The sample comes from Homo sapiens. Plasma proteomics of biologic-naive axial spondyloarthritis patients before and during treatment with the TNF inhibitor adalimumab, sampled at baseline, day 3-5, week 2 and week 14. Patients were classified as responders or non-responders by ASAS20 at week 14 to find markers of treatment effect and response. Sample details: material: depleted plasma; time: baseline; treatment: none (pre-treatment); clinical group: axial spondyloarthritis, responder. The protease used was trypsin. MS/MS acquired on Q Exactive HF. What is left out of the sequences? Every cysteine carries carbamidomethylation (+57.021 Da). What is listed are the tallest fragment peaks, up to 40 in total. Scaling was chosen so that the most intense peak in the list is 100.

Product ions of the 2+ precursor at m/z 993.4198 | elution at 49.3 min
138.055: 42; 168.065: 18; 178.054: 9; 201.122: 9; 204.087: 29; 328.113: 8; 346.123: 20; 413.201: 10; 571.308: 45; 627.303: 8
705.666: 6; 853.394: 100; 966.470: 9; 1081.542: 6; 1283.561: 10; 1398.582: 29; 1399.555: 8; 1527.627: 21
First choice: ETDIEDSDDIPEDTTYK, 90%
Modified residues: none; Molecular formula: C82H124N18O39; Theoretical neutral mass: 1984.8273 Da; Protein: Coagulation factor V (F5, P12259); Protein positions: 1600-1616; Taxon: Homo sapiens; Order not shown by the fragments: E1-D3, S7-D9, P11-E12, D13-K17
Identified fragments: [(627.303, "y5"), (853.394, "y7"), (966.470, "y8"), (1283.561, "y11"), (1398.582, "y12"), (1527.627, "y13"), (346.123, "b3"), (328.113, "b3-H2O")]